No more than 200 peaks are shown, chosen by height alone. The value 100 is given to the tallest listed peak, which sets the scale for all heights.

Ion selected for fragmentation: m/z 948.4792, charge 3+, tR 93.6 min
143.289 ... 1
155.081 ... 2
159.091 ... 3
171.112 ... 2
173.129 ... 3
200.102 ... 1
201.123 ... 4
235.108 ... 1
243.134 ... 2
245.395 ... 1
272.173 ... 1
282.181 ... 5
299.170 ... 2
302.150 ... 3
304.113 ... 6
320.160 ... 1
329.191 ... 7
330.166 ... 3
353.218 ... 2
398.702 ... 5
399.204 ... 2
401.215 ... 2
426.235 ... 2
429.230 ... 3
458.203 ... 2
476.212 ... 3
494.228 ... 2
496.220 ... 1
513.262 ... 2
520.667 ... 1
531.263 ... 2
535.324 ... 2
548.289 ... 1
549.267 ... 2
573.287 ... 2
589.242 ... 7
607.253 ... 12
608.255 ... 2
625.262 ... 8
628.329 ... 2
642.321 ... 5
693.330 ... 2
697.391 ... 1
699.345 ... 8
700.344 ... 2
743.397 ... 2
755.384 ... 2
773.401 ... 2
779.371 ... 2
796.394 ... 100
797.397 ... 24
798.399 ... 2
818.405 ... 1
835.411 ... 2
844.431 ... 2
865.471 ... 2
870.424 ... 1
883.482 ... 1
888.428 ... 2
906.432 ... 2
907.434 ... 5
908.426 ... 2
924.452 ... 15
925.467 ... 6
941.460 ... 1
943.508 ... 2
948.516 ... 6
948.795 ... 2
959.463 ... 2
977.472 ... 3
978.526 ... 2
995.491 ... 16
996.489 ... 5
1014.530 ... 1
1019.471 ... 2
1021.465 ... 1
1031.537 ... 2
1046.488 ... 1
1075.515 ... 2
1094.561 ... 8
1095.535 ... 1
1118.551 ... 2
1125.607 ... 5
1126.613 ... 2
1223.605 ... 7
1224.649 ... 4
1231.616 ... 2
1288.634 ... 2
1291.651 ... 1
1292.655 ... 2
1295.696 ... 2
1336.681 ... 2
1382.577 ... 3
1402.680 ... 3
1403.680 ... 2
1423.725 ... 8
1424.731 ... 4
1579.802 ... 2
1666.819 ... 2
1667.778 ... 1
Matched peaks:
y2: 272.173
y3: 329.191
y6: 642.321
y7: 699.345
y8: 796.394
y8^2: 398.702
y9: 924.452
y10: 995.491
y11: 1094.561
y12: 1223.605
y13: 1336.681
y14: 1423.725
y16: 1579.802
y17: 1666.819
b3: 320.160
b5: 494.228
b6: 625.262
b8: 835.411
b9: 906.432
b10: 977.472
y8-NH3: 779.371
y9-NH3: 907.434
y19-NH3^2: 925.467
b2-H2O: 155.081
b3-H2O: 302.150
b5-H2O: 476.212
b6-H2O: 607.253
b9-H2O: 888.428
b10-H2O: 959.463
b11-H2O: 1046.488
b15-H2O: 1402.680
int(VA): 171.112
int(SI-CO): 173.129
int(AQ): 200.102
int(SI): 201.123
int(FS): 235.108
int(LE): 243.134
int(PLA): 282.181
int(VAQ): 299.170
int(SLE): 330.166
int(PLAA): 353.218
y8^2 isotope: 399.204
b6-H2O isotope: 608.255
y7 isotope: 700.344
y8 isotope: 797.397
y8 2nd isotope: 798.399
y10 isotope: 996.489
b15-H2O isotope: 1403.680
y14 isotope: 1424.731
Rank 1: ATFSSMPLAASISGVSLEVAQPGPSEGPR
Confidence: 0.99
Also possible: none
Molecular formula: C123H199N33O42S | Monoisotopic mass: 2842.4171 Da | Precursor error: -0.5 ppm | Bonds covered: 19 of 28 | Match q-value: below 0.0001 | Protein match: Basement membrane-specific heparan sulfate proteoglycan core protein (HSPG2, A0AAA9TDR0) | Precursor neutral mass: 2842.416 Da

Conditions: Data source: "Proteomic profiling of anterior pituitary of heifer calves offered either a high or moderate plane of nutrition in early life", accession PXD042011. The analysed material came from Bos taurus. The sample: material: anterior pituitary; treatment: high plane of nutrition; time: 21 weeks of age. The protein sample was treated with trypsin for digestion. These are HCD spectra acquired on Q Exactive HF.